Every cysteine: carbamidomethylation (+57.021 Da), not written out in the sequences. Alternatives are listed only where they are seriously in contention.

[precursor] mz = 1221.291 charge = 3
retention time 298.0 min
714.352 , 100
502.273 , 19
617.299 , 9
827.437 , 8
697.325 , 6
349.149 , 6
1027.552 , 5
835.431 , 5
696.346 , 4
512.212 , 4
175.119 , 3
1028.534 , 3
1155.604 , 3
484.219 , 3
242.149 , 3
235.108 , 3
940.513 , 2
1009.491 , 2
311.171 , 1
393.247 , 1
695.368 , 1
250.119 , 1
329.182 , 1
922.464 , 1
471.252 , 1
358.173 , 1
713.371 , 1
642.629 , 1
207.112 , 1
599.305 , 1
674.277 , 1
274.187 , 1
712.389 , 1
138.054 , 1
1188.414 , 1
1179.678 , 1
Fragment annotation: 175.119 y1 +R, 274.187 y2 +V, 502.273 y4 +NN, 617.299 y5 +N(+0.98), 714.352 y6 +P, 827.437 y7 +I, 940.513 y8 +L, 1027.552 y9 +S, 1155.604 y10 +Q, 235.108 b2 +SF, 349.149 b3 +N, 512.212 b4 +Y, 835.431 b7 +PLL, 922.464 b8 +S, 1009.491 b9 +S, 697.325 y6-NH3, 207.112 a2, 484.219 a4, 242.149 IQ internal, 311.171 LQS-H2O internal, 329.182 LQS internal, 358.173 TQQ internal, 471.252 QLTQ internal, 674.277 PGDQFE internal
Putative peptide: SFNYPLLSSPGDQFEIQLTQQLQSLIPN(+0.98)NNVR - 80%

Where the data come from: The specimen is from Homo sapiens. The sample: material: ejaculated spermatozoa. Digestion of the proteins employed trypsin. How were the ions fragmented? By HCD.